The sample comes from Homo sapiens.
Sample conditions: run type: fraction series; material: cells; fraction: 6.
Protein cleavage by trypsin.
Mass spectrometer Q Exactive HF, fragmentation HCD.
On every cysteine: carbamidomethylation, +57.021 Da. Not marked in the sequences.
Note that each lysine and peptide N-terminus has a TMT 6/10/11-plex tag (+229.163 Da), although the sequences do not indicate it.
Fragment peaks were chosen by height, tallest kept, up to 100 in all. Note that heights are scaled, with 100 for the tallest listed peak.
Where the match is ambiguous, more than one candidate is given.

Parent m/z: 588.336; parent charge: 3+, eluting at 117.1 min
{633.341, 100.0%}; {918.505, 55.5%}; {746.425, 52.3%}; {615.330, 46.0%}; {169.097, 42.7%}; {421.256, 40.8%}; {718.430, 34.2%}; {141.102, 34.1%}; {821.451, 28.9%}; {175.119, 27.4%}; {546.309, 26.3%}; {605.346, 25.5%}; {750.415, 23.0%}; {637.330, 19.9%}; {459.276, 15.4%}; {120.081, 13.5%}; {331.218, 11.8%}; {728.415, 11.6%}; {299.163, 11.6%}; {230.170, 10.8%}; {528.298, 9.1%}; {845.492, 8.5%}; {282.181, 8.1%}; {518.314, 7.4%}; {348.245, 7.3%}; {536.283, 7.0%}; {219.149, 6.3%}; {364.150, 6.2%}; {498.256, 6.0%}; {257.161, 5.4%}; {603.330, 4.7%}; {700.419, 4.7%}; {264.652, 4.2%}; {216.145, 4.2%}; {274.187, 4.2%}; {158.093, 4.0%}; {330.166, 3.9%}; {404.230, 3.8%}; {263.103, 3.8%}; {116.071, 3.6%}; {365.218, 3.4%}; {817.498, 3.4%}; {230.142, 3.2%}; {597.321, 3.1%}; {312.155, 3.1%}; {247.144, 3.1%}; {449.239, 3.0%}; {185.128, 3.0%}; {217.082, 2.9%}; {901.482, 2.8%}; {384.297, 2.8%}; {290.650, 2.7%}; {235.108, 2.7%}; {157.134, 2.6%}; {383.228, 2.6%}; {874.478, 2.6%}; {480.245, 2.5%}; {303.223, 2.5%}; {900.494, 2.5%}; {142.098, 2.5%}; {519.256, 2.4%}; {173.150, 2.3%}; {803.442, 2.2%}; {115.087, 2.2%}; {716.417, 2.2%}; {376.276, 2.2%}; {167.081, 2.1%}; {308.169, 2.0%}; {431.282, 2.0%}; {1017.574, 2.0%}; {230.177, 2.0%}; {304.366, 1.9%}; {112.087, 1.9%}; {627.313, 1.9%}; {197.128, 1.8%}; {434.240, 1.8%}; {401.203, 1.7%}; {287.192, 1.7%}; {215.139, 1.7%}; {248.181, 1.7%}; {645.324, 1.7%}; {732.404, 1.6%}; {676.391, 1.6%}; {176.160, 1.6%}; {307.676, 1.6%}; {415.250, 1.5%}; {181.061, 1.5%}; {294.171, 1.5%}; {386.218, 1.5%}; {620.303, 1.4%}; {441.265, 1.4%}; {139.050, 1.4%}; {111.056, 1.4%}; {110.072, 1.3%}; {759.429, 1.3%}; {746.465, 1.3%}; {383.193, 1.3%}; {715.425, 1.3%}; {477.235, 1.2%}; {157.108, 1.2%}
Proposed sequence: TQSSLVPALTDFVR (prob. 99%)
Elemental formula: C76[13C]4H132N19[15N]O24
Intensity explained: 87%
Bond coverage: 13 of 13
Protein: Protein CutA (CUTA, O60888)
Taxon: Homo sapiens
Order taken from the database: none
Peak labels:
imm. R-NH3	112.09
imm. F	120.08
PA-CO internal	141.10
y1-H2O	157.11
AL-CO internal	157.13
y1-NH3	158.09
PA internal	169.10
y1	175.12
AL internal	185.13
VP internal	197.13
LT internal	215.14
TD internal	217.08
FV-CO internal	219.15
whole tag	230.17
DF-CO internal	235.11
FV internal	247.14
y2-NH3	257.16
DF internal	263.10
y2	274.19
PAL internal	282.18
a1	303.22
LTD-H2O internal	312.16
LTD internal	330.17
b1	331.22
TDF internal	364.15
PALT internal	383.23
ALTD internal	401.20
y3-NH3	404.23
y3	421.26
a2	431.28
b2-H2O	441.27
b2	459.28
LTDF internal	477.24
PALTD internal	498.26
a3	518.31
y4-NH3	519.26
b3-H2O	528.30
y4	536.28
b3	546.31
a4	605.35
b4-H2O	615.33
y5-NH3	620.30
b4	633.34
y5	637.33
PALTDF internal	645.32
a5	718.43
b5-H2O	728.42
y6-H2O	732.40
b5	746.43
y6	750.42
y7-H2O	803.44
a6	817.50
y7	821.45
b6	845.49
y8-H2O	900.49
y8-NH3	901.48
y8	918.51
y9	1017.57